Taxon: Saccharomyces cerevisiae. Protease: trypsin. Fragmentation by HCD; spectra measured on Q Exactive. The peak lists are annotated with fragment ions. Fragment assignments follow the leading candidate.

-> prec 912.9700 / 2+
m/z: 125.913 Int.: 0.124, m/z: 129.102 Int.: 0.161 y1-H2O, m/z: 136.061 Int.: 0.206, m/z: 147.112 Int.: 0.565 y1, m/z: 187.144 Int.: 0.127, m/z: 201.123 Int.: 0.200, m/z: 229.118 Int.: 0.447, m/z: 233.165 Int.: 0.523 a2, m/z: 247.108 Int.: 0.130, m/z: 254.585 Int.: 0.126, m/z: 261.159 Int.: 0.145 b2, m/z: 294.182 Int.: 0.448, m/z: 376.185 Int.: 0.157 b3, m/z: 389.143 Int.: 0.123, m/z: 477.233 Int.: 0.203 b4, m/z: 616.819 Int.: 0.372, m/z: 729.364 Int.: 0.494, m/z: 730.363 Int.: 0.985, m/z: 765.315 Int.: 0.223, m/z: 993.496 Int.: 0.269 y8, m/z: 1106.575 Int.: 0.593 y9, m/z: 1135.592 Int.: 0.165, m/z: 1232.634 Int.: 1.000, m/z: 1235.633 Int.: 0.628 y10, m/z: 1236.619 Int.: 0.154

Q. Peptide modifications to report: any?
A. None to report.

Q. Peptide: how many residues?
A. Number of residues: 15.

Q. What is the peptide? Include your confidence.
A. {"LFDTLELQQNDYVVK": 0.99}